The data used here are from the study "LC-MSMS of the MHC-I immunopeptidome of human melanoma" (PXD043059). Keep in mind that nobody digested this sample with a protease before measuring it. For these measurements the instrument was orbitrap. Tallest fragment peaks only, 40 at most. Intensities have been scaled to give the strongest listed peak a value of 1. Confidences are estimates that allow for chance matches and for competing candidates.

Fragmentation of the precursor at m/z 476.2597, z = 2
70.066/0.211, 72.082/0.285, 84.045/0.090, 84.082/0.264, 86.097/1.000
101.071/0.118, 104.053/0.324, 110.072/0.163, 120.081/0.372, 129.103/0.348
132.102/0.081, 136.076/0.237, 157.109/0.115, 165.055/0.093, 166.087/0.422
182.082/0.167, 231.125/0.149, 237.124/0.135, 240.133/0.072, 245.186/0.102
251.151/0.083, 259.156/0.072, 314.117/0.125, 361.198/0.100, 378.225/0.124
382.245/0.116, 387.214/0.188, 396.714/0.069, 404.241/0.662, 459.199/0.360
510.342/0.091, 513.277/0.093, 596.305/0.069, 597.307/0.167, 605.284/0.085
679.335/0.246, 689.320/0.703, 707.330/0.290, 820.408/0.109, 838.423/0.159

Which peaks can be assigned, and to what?
86.097 [immonium L/I], 689.320 [b6-18], 104.053 [immonium M], 707.330 [b6], 84.082 [immonium K-17], 679.335 [a6], 110.072 [immonium H], 314.117 [b3], 101.071 [immonium Q], 382.245 [y3], 820.408 [b7], 245.186 [y2], 510.342 [y4], 84.045 [a1], 132.102 [y1]

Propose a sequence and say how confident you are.
(-17.03)-QAMQKHLL (prob. 0.99)

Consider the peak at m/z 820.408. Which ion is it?
Identity of m/z 820.408: b7 - the first 7 residues (QAMQKHL), charge 1+.

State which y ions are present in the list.
y1, y2, y3 and y4.

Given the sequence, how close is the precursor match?
From the calculated m/z, 476.2577, an error of +4.3 ppm follows.

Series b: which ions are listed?
b3, b6 and b7.